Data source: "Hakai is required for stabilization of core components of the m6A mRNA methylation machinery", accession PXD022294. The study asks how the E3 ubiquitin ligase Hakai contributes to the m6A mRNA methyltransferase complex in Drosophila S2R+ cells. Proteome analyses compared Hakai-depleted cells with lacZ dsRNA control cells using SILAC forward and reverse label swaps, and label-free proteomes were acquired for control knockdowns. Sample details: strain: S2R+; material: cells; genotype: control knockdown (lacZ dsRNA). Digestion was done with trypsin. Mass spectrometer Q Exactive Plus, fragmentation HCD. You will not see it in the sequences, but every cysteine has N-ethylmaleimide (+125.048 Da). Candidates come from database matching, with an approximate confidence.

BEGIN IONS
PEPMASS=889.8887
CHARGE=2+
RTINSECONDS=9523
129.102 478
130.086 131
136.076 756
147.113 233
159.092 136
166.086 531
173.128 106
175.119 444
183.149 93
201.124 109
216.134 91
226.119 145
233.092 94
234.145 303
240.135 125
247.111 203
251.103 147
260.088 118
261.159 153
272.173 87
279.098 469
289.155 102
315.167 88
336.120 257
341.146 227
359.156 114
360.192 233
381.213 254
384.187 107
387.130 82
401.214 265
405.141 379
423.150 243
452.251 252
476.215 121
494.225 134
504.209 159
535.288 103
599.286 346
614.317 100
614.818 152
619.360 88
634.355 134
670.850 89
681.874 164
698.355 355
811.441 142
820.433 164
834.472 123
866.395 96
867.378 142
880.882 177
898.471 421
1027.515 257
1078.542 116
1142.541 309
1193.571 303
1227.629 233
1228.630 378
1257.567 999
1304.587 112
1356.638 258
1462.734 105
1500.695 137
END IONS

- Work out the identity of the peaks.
  147.113: y1, 234.145: y2, 381.213: y3, 452.251: y4, 599.286: y5, 698.355: y6, 811.441: y7, 898.471: y8, 1027.515: y9, 1142.541: y10, 1257.567: y11, 1356.638: y12, 1500.695: y14, 279.098: b2, 336.120: b3, 423.150: b4, 129.102: y1-18, 130.086: y1-17, 216.134: y2-18, 535.288: y5-64, 634.355: y6-64, 834.472: y8-64, 1078.542: y10-64, 1193.571: y11-64, 405.141: b4-18, 504.209: b5-18, 251.103: a2, 880.882: p-18^2, 173.128: internal SI-28, 201.124: internal SI, 247.111: internal VM[+15.9949], 260.088: internal DGS, 359.156: internal DGSV, 136.076: imm Y

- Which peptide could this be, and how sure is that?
  YDGSVDDESIVM[+15.9949]AFSK (0.99)

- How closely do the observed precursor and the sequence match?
  m/z calculated: 889.8931. Resulting error: -4.9 ppm.

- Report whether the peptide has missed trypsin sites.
  Missed sites: 0.

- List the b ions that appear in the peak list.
  b2, b3 and b4.